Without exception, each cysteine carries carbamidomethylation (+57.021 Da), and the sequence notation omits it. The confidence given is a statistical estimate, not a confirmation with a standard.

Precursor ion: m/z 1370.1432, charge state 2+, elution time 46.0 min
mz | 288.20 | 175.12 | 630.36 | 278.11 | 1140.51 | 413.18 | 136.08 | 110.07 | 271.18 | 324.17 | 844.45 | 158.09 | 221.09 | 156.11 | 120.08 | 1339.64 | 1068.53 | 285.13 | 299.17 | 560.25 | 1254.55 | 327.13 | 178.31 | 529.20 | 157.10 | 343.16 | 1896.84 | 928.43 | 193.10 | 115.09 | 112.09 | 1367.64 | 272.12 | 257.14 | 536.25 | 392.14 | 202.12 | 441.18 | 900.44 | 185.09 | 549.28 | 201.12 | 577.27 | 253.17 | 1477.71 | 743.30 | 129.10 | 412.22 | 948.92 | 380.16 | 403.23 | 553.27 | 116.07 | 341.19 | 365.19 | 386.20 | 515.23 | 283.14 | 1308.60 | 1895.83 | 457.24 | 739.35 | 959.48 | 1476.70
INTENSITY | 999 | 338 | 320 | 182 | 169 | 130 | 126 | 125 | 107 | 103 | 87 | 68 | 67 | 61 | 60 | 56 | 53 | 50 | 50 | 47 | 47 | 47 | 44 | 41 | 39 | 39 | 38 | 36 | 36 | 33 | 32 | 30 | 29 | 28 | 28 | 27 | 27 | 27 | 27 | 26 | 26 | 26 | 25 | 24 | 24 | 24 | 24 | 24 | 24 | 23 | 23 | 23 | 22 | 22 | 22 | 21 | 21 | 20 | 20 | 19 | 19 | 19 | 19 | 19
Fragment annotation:
175.12	y1
288.20	y2
403.23	y3
630.36	y6
844.45	y8
959.48	y9
221.09	b2
278.11	b3
441.18	b4
928.43	b8
1140.51	b10
1254.55	b11
1367.64	b12
1895.83	b16
158.09	y1-NH3
271.18	y2-NH3
386.20	y3-NH3
457.24	y4-NH3
193.10	a2
413.18	a4
900.44	a8
1339.64	a12
129.10	internal-GV-CO
157.10	internal-GV
185.09	internal-PS
257.14	internal-HF-CO
272.12	internal-VDG
285.13	internal-HF
327.13	internal-PDN
341.19	internal-PSR
343.16	internal-DNI
365.19	internal-NIH
392.14	internal-FED
529.20	internal-HFED
553.27	internal-PSRPD
577.27	internal-PDNIH
110.07	imm. H
112.09	imm. R-NH3
120.08	imm. F
136.08	imm. Y
1896.84	b16 iso1
Match: YGGYFPSRPDNIHFEDVDGVADIR, 0.99
Elemental formula: C123H175N33O39
Theoretical neutral mass: 2738.2725 Da
Backbone bonds with an ion: 13 of 23
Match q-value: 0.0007
Protein: Tyrosinase copper-binding domain-containing protein (O3P69_015327, A0AAW0T520)
Position in protein: 281-304
Organism: Scylla paramamosain
Observed mass: 2738.272 Da
Residues whose order the peaks leave open: Y1-G2, F5-R8, P9-D10, H13-E15, V17-D18, G19-A21

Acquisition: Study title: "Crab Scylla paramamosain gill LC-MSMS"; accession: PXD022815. The sample is from Scylla paramamosain. Proteolysis: trypsin. Fragmentation was carried out by HCD, with Orbitrap Fusion Lumos as the instrument.